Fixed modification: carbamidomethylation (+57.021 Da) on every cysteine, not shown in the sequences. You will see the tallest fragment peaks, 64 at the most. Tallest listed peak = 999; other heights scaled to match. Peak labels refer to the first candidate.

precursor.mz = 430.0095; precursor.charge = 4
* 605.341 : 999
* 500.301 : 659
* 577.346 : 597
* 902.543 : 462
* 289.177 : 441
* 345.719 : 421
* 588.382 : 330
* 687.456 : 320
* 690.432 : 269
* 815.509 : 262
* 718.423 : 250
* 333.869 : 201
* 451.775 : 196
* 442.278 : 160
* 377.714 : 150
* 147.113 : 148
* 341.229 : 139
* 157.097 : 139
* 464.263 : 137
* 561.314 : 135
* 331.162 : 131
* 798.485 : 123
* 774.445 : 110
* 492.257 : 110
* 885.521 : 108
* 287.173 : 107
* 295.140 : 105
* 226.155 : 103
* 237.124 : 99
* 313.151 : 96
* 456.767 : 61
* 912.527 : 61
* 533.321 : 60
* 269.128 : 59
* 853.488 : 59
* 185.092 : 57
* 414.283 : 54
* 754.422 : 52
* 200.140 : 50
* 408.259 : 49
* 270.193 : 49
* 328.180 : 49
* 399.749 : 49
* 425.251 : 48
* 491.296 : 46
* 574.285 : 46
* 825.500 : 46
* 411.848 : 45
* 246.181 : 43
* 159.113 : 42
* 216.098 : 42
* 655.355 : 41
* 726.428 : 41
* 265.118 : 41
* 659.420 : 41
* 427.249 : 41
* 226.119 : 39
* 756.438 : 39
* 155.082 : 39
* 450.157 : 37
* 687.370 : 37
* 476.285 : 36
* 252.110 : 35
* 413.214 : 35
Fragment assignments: 147.113 [y1] | 246.181 [y2] | 588.382 [y5] | 687.456 [y6] | 815.509 [y7] | 408.259 [y7 2+] | 902.543 [y8] | 451.775 [y8 2+] | 500.301 [y9 2+] | 333.869 [y9 3+] | 341.229 [b3] | 442.278 [b4] | 605.341 [b5] | 718.423 [b6] | 798.485 [y7-NH3] | 399.749 [y7-NH3 2+] | 885.521 [y8-NH3] | 491.296 [y9-H2O 2+] | 425.251 [b4-NH3] | 414.283 [a4] | 577.346 [a5] | 690.432 [a6] | 157.097 [int PS-CO] | 185.092 [int PS] | 216.098 [int SQ] | 237.124 [int TY-CO] | 265.118 [int TY] | 295.140 [int PSQ-H2O] | 313.151 [int PSQ] | 492.257 [int ARTY] | 655.355 [int PSQVSR]
Leading candidate: LARTYLPSQVSRVVK, confident
Modified residues: none; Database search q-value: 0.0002; Species: Mus musculus; Order not fixed by the main ion series: L1-R3, S11-V13

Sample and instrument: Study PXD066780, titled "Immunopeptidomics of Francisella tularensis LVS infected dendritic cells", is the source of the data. The experiment did not involve protease digestion of the sample. For these measurements the instrument was Q Exactive.